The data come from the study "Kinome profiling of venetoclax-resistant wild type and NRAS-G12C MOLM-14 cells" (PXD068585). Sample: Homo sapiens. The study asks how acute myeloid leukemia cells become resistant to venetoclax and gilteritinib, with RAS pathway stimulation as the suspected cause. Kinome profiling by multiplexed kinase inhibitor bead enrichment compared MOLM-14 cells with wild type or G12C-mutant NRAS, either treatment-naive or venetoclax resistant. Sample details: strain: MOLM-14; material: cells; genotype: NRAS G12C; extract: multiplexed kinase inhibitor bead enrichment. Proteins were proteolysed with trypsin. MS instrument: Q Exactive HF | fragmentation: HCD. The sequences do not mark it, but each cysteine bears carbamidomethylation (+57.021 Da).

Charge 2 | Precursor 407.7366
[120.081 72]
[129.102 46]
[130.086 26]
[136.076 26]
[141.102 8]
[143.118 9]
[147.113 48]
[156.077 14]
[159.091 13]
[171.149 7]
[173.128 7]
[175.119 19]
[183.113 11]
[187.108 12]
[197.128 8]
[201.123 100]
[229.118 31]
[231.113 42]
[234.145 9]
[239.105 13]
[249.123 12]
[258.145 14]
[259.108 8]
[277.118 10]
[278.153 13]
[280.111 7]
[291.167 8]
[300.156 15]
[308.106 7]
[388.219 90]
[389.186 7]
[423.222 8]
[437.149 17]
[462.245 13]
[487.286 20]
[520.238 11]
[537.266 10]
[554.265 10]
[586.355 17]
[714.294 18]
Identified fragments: 147.113 -> y1 | 234.145 -> y2 | 291.167 -> y3 | 388.219 -> y4 | 487.286 -> y5 | 586.355 -> y6 | 229.118 -> b2 | 129.102 -> y1-H2O | 130.086 -> y1-NH3 | 201.123 -> a2 | 197.128 -> VP internal
Putative peptide: DLVVPGSK
Probability correct: 99%
Modified residues: none
Molecular formula: C36H63N9O12
Mass error: -1.2 ppm
Matched intensity: 48%
Bonds covered: 6 of 7
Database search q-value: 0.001
Protein: Dual specificity protein kinase TTK (TTK, P33981)
Taxon: Homo sapiens